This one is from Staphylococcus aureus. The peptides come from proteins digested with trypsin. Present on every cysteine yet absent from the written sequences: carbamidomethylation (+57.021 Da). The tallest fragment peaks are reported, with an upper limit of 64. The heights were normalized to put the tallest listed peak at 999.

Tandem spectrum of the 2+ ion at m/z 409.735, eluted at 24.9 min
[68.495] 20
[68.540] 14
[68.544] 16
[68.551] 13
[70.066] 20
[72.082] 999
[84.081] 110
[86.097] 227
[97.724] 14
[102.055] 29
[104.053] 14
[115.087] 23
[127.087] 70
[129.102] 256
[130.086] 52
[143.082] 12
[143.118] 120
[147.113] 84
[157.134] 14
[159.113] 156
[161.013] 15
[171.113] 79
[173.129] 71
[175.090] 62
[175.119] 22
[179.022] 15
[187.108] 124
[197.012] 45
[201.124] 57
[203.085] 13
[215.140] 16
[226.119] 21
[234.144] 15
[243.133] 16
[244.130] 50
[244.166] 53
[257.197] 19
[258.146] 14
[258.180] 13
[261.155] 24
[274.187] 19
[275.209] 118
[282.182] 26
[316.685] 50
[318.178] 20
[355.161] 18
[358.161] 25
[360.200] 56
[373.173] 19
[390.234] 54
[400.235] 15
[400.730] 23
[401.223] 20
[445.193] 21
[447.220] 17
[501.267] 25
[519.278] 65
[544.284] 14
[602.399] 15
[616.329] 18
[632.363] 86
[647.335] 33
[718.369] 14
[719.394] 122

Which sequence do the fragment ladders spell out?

Since the precursor at m/z 409.735 has charge 2+, its neutral mass is 817.455 Da.

The y ladder begins at 19.018 (water plus a proton) and is read from the C-terminus:
y1 147.113: +128.095 = K
y2 275.209: +128.096 = K
y3 390.234: +115.025 = D
y4 519.278: +129.044 = E
y5 632.363: +113.085 = L/I
y6 719.394: +87.031 = S
Delta (MH+ - last y): 99.07 = V

The peptide that matches is VSIEDKK, with a calculated mass of 817.455 Da. The steps do not tell L from I, so the letters chosen there are not shown by the ladders.

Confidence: firm, 99%
Peak labels: Imm-V = 72.082; Imm-K-NH3 = 84.081; Imm-L/I = 86.097; Imm-E = 102.055; y1-H2O = 129.102; y1-NH3 = 130.086; y1 = 147.113; a2 = 159.113; SI-CO internal = 173.129; b2 = 187.108; SI internal = 201.124; IE-CO internal = 215.140; IE internal = 243.133; DK internal = 244.130; y2-H2O = 257.197; y2-NH3 = 258.180; y2 = 275.209; b3-H2O = 282.182; y5^2 = 316.685; EDK-H2O internal = 355.161; IED internal = 358.161; y6^2 = 360.200; EDK internal = 373.173; y3 = 390.234; parent-H2O^2 = 400.730; parent-NH3^2 = 401.223; SIED internal = 445.193; y4-H2O = 501.267; y4 = 519.278; y5 = 632.363; y6 = 719.394